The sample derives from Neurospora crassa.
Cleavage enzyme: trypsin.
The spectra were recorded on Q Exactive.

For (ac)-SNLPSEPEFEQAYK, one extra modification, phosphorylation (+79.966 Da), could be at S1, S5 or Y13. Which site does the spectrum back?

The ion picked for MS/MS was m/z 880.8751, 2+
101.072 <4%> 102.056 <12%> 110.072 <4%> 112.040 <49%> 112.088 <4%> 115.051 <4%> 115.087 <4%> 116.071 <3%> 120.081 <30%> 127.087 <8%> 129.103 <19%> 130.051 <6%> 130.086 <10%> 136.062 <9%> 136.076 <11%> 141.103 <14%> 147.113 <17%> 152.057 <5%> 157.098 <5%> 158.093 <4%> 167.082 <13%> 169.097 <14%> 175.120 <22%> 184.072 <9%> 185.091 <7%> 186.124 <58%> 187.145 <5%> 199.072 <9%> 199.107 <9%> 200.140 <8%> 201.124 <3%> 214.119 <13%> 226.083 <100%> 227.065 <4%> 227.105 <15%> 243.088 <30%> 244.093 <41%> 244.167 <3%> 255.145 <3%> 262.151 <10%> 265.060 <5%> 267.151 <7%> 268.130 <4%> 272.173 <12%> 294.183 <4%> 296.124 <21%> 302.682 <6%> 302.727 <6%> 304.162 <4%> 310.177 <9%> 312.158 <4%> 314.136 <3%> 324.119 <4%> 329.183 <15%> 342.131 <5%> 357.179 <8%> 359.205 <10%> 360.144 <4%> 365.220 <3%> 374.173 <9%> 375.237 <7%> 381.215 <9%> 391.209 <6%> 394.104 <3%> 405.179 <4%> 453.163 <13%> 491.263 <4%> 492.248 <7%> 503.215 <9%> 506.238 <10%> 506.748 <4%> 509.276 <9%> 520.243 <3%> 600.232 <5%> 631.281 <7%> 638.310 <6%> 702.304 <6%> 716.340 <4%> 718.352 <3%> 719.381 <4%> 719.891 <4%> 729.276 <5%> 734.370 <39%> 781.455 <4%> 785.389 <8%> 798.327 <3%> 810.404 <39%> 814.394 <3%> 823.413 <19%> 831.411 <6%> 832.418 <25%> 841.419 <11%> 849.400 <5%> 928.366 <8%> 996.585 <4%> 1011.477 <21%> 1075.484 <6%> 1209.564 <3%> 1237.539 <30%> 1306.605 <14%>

The site of modification is S5; the peptide is (ac)-SNLPS(ph)EPEFEQAYK. Judged by b1 at 130.051, b2 at 244.093 and b3 at 357.179, the fit is to S5 and not to S1. Fits S5, not Y13: y2 at 310.177, y8^2+ at 506.238 and y8 at 1011.477.

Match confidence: high
Matched peaks: Imm-Q 101.07, a1 102.06, Imm-F 120.08, y1-H2O 129.10, b1 130.05, y1-NH3 130.09, Imm-Y 136.08, y1 147.11, b2-H2O 226.08, b2-NH3 227.07, b2 244.09, y2 310.18, a3 329.18, b3 357.18, int(PEF) 374.17, y3 381.22, int(PS(ph)E) 394.10, int(FEQ) 405.18, y4-H2O 491.26, y4-NH3 492.25, int(EPEF) 503.22, y8^2+ 506.24, y4 509.28, y5 638.31, y6 785.39, y8 1011.48, y10-H3PO4 1209.56, y11-H3PO4 1306.61